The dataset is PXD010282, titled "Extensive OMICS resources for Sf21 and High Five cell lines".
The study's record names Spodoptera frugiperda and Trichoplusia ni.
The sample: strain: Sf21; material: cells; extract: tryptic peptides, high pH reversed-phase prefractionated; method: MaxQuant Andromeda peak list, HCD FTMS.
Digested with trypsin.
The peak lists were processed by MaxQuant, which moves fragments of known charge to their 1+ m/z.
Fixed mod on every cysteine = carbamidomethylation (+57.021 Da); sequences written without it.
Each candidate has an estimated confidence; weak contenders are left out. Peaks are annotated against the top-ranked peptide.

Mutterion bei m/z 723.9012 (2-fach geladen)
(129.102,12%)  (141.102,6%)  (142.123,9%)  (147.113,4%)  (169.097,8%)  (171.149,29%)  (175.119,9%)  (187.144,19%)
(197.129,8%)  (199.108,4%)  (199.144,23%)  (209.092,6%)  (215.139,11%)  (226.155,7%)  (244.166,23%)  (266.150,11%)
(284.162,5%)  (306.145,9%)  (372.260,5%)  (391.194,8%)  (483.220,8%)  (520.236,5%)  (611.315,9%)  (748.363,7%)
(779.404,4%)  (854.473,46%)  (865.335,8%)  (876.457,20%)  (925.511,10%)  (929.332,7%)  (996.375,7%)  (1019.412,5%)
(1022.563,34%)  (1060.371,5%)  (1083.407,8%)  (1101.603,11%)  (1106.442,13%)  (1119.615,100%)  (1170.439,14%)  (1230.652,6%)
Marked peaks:
- 147.113: y1
- 244.166: y2
- 372.260: y3
- 854.473: y8
- 925.511: y9
- 1022.563: y10
- 1119.615: y11
- 199.144: b2
- 129.102: y1-H2O
- 226.155: y2-H2O
- 1101.603: y11-H2O
- 1230.652: y12-H2O
- 171.149: a2
- 141.102: internal-PA-CO
- 169.097: internal-PA
- 266.150: internal-PPA
- 483.220: internal-PANAE
- 611.315: internal-PANAEK
What it could be: {"VVEPPAPANAEKPK": "confident, 99%"}
PTMs: none
Formula: C65H107N17O20
Theoretical neutral mass: 1445.7878 Da
Mass error: +0.0 ppm
Intensity explained: 65%
Backbone bonds with an ion: 8 of 13
Source protein: Cytochrome c oxidase copper chaperone (SFRICE_022605, A0A2H1WXW4)
Location: 13-26
Precursor neutral mass: 1445.788 Da
Order not shown by the fragments: P7-E11